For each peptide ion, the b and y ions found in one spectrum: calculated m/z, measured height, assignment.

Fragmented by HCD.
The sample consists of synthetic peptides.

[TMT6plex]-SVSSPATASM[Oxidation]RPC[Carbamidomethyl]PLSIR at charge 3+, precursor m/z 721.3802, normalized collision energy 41
175.1190 98 y(1)+
288.2030 14 y(2)+
293.1896 2 y(5)++
317.2022 42 b(1)+
375.2350 11 y(3)+
416.2707 25 b(2)+
421.7313 8 y(7)++
499.7818 9 y(8)++
503.3027 34 b(3)+
585.3719 43 y(5)+
590.3347 95 b(4)+
745.4025 9 y(6)+
758.4246 40 b(6)+
789.3843 5 b(13)++
842.4553 100 y(7)+
859.4723 12 b(7)+
930.5094 9 b(8)+
1017.5414 4 b(9)+

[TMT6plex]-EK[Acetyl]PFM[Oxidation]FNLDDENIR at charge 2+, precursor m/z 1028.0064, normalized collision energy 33
175.1190 21 y(1)+
288.2030 4 y(2)+
359.2128 46 b(1)+
402.2459 16 y(3)+
529.3184 100 b(2)+
531.2885 52 y(4)+
626.3711 4 b(3)+
646.3155 46 y(5)+
761.3424 5 y(6)+
773.4395 11 b(4)+
848.9036 1 y(13)++
874.4265 3 y(7)+
920.4749 5 b(5)+
988.4694 11 y(8)+
1067.5433 2 b(6)+
1135.5378 7 y(9)+
1181.5863 2 b(7)+
1294.6703 1 b(8)+
1409.6973 2 b(9)+
1524.7242 2 b(10)+
1526.6945 5 y(12)+

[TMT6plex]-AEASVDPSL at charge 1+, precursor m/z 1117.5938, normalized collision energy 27
301.2073 2 b(1)+
316.1867 2 y(3)+
430.2499 6 b(2)+
501.2870 7 b(3)+
588.3190 10 b(4)+
687.3875 15 b(5)+
802.4144 100 b(6)+
899.4672 1 b(7)+
986.4992 3 b(8)+

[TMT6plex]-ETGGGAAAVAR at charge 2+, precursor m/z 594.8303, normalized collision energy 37
175.1190 79 y(1)+
246.1561 5 y(2)+
359.2128 28 b(1)+
460.2605 16 b(2)+
487.2987 7 y(5)+
558.3358 5 y(6)+
631.3249 22 b(5)+
672.3787 9 y(8)+
702.3620 44 b(6)+
729.4002 28 y(9)+
773.3991 65 b(7)+
830.4479 72 y(10)+
844.4362 100 b(8)+
943.5046 25 b(9)+
1014.5417 25 b(10)+

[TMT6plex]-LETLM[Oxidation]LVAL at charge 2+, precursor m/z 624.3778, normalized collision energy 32
132.1019 6 y(1)+
203.1390 15 y(2)+
302.2074 2 y(3)+
343.2543 1 b(1)+
472.2969 3 b(2)+
573.3445 9 b(3)+
686.4286 48 b(4)+
833.4640 100 b(5)+
946.5481 62 b(6)+
1045.6165 9 b(7)+
1116.6536 2 b(8)+

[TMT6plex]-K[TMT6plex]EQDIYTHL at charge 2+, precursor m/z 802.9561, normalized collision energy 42
269.1608 32 y(2)+
370.2085 7 y(3)+
480.2817 100 b(4)++
533.2719 1 y(4)+
536.8238 19 b(5)++
587.4281 8 b(1)+
618.3555 17 b(6)++
646.3559 1 y(5)+
668.8793 4 b(7)++
716.4707 6 b(2)+
844.5293 3 b(3)+
959.5562 37 b(4)+
1072.6403 8 b(5)+
1235.7036 6 b(6)+
1336.7513 1 b(7)+

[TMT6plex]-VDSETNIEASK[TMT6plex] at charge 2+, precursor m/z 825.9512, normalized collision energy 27
329.2386 48 b(1)+
376.2757 34 y(1)+
444.2656 100 b(2)+
463.3078 32 y(2)+
531.2976 11 b(3)+
534.3448 49 y(3)+
660.3402 24 b(4)+
663.3875 32 y(4)+
761.3879 9 b(5)+
776.4716 10 y(5)+
875.4308 16 b(6)+
890.5145 7 y(6)+
988.5148 11 b(7)+
991.5621 11 y(7)+
1117.5575 9 b(8)+
1120.6047 5 y(8)+
1188.5946 3 b(9)+
1207.6367 12 y(9)+
1322.6637 5 y(10)+